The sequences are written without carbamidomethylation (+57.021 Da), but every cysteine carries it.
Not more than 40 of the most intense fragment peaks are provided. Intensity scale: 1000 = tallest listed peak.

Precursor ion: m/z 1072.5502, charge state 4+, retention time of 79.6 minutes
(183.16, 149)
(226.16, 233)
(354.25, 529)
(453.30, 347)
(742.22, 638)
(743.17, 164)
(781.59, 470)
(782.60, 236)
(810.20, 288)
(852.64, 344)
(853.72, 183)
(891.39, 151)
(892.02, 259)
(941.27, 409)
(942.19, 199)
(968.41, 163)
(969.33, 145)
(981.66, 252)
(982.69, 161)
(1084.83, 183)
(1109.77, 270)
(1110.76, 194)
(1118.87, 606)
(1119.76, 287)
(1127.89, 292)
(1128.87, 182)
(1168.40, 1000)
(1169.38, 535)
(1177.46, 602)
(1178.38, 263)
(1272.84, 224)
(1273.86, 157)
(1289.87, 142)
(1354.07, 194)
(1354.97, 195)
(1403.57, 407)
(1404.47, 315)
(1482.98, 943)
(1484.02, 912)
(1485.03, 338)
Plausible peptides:
1. TQAGETDYRTHTSVAYVGGTASVPQQVPIYQEAPVILSPR - 90%
Modifications: none
Elemental formula: C189H296N52O62
Matched intensity: 68%
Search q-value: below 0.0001
Protein match: Alveolin domain containing intermediate filament IMC14 (ALV9, A0A125YGR4)
Location: 605-644
Species: Toxoplasma gondii
Stretches of unproven order: T1-A15, G18-S22, P24-Q25, P28-I29, P34-R40
What each peak is:
(183.16, 149) (unknown)
(226.16, 233) (unknown)
(354.25, 529) (unknown)
(453.30, 347) (unknown)
(742.22, 638) (y13(2+))
(743.17, 164) (unknown)
(781.59, 470) (y7)
(782.60, 236) (y7 iso1)
(810.20, 288) (b15(2+))
(852.64, 344) (y8)
(853.72, 183) (y8 iso1)
(891.39, 151) (b16(2+))
(892.02, 259) (unknown)
(941.27, 409) (b17(2+))
(942.19, 199) (unknown)
(968.41, 163) (b28(3+) or y17(2+))
(969.33, 145) (unknown)
(981.66, 252) (y9)
(982.69, 161) (y9 iso1)
(1084.83, 183) (unknown)
(1109.77, 270) (y10)
(1110.76, 194) (y10 iso1)
(1118.87, 606) (b22-18(2+))
(1119.76, 287) (unknown)
(1127.89, 292) (b22(2+))
(1128.87, 182) (unknown)
(1168.40, 1000) (b23-18(2+))
(1169.38, 535) (unknown)
(1177.46, 602) (b23(2+))
(1178.38, 263) (unknown)
(1272.84, 224) (y11)
(1273.86, 157) (y11 iso1)
(1289.87, 142) (b25(2+))
(1354.07, 194) (b26(2+))
(1354.97, 195) (unknown)
(1403.57, 407) (b27(2+))
(1404.47, 315) (unknown)
(1482.98, 943) (y13)
(1484.02, 912) (y13 iso1)
(1485.03, 338) (unknown)

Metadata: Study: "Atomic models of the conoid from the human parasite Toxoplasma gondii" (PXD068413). Biological source: Toxoplasma gondii. Digestion enzyme: trypsin. Instrument for these spectra: Orbitrap Eclipse. MS2 resolution: low (0.5 m/z tolerance).